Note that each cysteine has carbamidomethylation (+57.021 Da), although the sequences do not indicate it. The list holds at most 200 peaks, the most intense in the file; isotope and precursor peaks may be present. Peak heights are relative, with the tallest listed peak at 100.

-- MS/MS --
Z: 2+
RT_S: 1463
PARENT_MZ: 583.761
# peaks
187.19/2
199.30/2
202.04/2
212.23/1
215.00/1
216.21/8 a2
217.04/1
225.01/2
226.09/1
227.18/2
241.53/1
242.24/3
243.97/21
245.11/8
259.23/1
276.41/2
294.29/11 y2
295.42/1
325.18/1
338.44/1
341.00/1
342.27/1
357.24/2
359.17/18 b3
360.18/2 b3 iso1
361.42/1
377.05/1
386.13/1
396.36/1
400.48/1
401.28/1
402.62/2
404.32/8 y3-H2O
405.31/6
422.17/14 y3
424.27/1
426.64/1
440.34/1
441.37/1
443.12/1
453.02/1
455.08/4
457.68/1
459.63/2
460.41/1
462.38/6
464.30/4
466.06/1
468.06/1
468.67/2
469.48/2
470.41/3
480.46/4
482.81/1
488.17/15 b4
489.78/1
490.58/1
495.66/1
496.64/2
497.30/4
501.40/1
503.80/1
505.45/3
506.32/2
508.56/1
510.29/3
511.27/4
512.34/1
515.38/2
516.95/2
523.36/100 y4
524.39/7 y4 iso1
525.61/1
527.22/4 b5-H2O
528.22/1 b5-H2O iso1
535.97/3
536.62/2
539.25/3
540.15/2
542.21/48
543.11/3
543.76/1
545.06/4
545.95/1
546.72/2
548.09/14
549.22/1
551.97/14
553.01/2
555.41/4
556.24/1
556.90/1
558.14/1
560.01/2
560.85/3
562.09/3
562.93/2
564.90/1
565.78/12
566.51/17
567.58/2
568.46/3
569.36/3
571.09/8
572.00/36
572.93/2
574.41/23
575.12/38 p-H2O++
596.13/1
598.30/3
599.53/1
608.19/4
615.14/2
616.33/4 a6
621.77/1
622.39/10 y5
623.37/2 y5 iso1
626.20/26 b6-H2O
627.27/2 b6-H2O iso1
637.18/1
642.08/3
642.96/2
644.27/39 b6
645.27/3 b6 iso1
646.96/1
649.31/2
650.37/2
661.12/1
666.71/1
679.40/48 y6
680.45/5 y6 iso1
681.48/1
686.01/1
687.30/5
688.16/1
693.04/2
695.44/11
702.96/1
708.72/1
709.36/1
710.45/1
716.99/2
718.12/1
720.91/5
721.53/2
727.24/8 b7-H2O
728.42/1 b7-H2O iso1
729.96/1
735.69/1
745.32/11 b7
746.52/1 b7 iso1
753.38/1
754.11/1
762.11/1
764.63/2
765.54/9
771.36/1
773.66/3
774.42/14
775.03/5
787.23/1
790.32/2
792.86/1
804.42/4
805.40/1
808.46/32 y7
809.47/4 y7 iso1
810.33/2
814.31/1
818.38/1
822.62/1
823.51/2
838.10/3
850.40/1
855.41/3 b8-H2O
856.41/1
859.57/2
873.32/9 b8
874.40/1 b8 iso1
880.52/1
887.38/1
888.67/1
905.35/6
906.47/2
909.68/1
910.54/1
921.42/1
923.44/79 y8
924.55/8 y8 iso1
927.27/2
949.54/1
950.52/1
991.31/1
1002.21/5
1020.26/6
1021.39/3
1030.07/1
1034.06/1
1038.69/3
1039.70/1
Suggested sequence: GWDEGVTQM(+15.99)K (prob. 99%)
Molecular formula: C49H75N13O18S
Calculated mass: 1165.5074 Da
Intensity explained: 50%
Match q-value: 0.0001
Neutral mass: 1165.507 Da

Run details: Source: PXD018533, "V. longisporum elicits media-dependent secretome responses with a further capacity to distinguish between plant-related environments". The sample is from Verticillium longisporum. The sample: strain: Vl43; material: culture supernatant (exoproteome); medium: simulated xylem medium; time: 4 days in test medium after 4 days pre-culture. The digesting enzyme was trypsin. Recorded with CID fragmentation (instrument: LTQ Orbitrap Velos). Fragments were measured at unit resolution, so match them within 0.5 m/z.